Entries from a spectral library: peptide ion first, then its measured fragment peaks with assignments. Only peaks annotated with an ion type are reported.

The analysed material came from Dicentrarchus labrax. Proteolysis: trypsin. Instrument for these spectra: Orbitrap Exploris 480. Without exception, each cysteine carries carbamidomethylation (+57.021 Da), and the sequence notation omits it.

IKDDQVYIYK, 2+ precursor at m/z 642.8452
129.102 100 y1-H2O
130.086 8 y1-NH3
136.076 19 immonium Y
147.113 16 y1
225.160 1 b2-NH3
242.186 5 b2
244.094 1 DQ internal
244.129 2 KD internal
249.160 2 YI-CO internal
263.138 1 VY internal
277.155 2 YI internal
292.166 2 y2-H2O
310.176 18 y2
343.160 2 DQV internal
357.214 3 b3
423.261 6 y3
458.188 9 DDQV internal
472.245 2 b4
506.224 2 DQVY internal
577.791 4 y9-NH3(2+)
586.307 29 y9(2+)
600.298 1 b5
685.393 3 y5
699.370 3 b6
796.432 2 y6-NH3
813.456 4 y6
845.405 2 b7-NH3
862.432 10 b7
928.479 6 y7
975.514 4 b8
1025.495 3 y8-H2O
1043.505 32 y8
1138.578 1 b9
1171.598 4 y9
Probability correct: 0.99

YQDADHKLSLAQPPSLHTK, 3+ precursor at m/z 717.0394
129.102 28 y1-H2O
130.087 6 y1-NH3
136.076 86 immonium Y
147.113 14 y1
173.129 7 LS-CO internal
201.124 11 LS internal
248.161 8 y2
275.103 8 b2-NH3
292.130 18 b2
385.218 6 y3
390.224 30 y7(2+)
407.158 6 b3
532.285 6 PPSLH internal
621.813 7 b11(2+)
677.336 5 b12-NH3(2+)
682.390 25 y6
685.842 8 b12(2+)
711.372 5 prec-NH3(3+)
761.433 10 y7-H2O
779.442 100 y7
858.368 6 b7
863.473 5 y16-NH3(2+)
890.480 13 y8-NH3
929.497 11 y17(2+)
951.496 6 b17(2+)
961.514 5 y9-NH3
978.537 8 y9
1178.647 5 y11
1242.608 6 b11
1370.666 9 b12
Probability correct: 0.99